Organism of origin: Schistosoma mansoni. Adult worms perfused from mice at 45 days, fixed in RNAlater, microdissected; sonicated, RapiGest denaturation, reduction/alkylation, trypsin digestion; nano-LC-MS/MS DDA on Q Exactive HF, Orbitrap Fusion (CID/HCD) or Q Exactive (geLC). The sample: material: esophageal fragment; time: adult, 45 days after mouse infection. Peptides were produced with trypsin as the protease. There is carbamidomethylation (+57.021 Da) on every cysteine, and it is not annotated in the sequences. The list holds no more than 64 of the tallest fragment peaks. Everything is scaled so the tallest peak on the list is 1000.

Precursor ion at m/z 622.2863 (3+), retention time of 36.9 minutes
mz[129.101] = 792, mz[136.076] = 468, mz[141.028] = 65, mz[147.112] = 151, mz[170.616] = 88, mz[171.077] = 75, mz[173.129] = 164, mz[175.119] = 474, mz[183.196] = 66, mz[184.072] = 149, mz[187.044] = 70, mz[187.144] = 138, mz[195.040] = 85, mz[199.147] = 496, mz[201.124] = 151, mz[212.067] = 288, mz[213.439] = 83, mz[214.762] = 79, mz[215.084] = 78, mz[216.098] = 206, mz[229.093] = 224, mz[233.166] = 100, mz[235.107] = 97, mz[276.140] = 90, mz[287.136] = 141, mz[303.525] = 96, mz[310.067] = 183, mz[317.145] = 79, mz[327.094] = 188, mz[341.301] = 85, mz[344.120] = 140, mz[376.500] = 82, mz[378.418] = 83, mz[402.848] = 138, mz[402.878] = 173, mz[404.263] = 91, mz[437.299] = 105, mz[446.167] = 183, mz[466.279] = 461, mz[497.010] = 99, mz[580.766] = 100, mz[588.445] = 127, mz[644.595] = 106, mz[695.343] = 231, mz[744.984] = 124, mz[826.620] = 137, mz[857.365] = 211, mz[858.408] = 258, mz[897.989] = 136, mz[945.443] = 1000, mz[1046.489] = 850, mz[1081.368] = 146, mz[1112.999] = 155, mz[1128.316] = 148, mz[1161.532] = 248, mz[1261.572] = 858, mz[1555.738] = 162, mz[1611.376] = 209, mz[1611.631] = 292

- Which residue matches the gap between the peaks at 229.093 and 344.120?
  Between the peaks lies a gap of 115.027, matching aspartate (D), for which the residue mass is 115.027.

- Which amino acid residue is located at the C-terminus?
  That is arginine (R).

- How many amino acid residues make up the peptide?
  15 residues long.

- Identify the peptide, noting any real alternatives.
  NNDFITNTSYNDKYR (99%)

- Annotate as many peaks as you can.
  - 136.076: imm(Y)
- 175.119: y1
- 212.067: b2-NH3
- 216.098: int(TN)
- 229.093: b2
- 317.145: int(TNT)
- 327.094: b3-NH3
- 344.120: b3
- 466.279: y3
- 580.766: y9++
- 695.343: y5
- 858.408: y6
- 945.443: y7
- 1046.489: y8
- 1261.572: y10